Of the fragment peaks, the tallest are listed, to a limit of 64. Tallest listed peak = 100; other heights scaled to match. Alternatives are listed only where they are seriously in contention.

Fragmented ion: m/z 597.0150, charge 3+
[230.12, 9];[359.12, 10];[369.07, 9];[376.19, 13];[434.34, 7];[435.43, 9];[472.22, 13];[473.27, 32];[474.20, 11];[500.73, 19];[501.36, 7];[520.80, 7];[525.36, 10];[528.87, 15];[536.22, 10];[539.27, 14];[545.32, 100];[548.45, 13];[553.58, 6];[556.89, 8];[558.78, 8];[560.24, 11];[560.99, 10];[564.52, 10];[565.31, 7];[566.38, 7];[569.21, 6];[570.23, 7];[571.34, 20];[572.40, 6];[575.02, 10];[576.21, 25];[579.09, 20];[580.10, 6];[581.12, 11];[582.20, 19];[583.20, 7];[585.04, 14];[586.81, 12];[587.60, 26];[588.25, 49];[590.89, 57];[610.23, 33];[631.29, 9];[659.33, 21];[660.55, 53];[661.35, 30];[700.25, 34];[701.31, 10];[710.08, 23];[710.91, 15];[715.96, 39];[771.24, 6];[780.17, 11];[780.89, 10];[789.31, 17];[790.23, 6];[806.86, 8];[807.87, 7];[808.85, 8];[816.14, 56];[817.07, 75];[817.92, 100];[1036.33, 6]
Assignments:
ion	m/z
y1	376.19
y2	473.27
y3	560.24
y4	631.29
y6	789.31
y9 2+	545.32
y10 2+	610.23
y12 2+	715.96
b1	359.12
b2	472.22
b3	571.34
b4	700.25
b7 2+	500.73
y11 2+ or b11 2+	659.33
precursor-H2O 3+	590.89
y2 M+1	474.20
b3 M+1	572.40
b4 M+1	701.31
y6 M+1	790.23
Putative peptide: (+229.16)-EIVESGRGTASPK(+229.16) (high, 99%)
Modifications: a TMT 6/10/11-plex tag on the N-terminus and a TMT 6/10/11-plex tag on K13
Precursor error: +4.7 ppm
Explained intensity: 37%
From protein: Huntingtin-interacting protein 1 (HIP1, O00291)
Organism: Homo sapiens
Order taken from the database: S5-R7, G8-T9

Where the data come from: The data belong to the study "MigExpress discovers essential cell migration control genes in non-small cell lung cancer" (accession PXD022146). Taxon: Homo sapiens. Sample conditions: material: cultured cells (cell lysate); medium: RPMI with 10% FBS. Proteins were digested with trypsin. Instrument used: Orbitrap Fusion Lumos. Fragmentation used: CID. Fragment tolerance: 0.5 m/z.